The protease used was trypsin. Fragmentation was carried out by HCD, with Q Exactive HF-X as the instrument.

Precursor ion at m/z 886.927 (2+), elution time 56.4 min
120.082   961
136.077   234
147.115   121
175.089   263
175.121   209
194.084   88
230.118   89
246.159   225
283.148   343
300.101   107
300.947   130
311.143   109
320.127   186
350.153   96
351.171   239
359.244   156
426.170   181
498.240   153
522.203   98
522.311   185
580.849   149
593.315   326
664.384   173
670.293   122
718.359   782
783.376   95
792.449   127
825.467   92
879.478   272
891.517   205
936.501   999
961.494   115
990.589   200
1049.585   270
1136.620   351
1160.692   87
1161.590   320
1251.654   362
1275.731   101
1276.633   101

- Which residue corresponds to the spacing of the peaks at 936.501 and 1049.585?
  Spacing 113.084 -> leucine or isoleucine (L/I), residue mass 113.084.

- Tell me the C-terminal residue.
  That is arginine (R).

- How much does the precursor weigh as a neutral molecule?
  1771.839 Da. Working: subtract the proton mass 1.00728 from the m/z, then multiply by 2.

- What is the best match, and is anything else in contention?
  DGFW[Oxidation]DSLGSQAAYIAR (prob. 90%)

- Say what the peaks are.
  [(936.501, "y9"), (120.082, "imm F"), (718.359, "y13-H2O 2+"), (1251.654, "y12"), (1136.620, "y11"), (879.478, "y8"), (1049.585, "y10"), (136.077, "imm Y"), (246.159, "y2"), (175.121, "y1"), (320.127, "b3"), (522.311, "y4"), (664.384, "y6"), (359.244, "y3"), (792.449, "y7"), (522.203, "b4"), (350.153, "int FW[Oxidation]")]

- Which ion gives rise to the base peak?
  Identity of m/z 936.501: y9 - the last 9 residues (GSQAAYIAR), charge 1+.

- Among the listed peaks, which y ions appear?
  y1, y2, y3, y4, y6, y7, y8, y9, y10, y11 and y12.

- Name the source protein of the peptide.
  Universal stress protein (KII88_02710, A0AB35FY81, Leuconostoc gelidum), residues 127 to 142; it is shared, with other genes numbering 1.

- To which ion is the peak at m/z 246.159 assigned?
  The signal at m/z 246.159 is annotated y2: the last 2 residues (AR), charge 1+.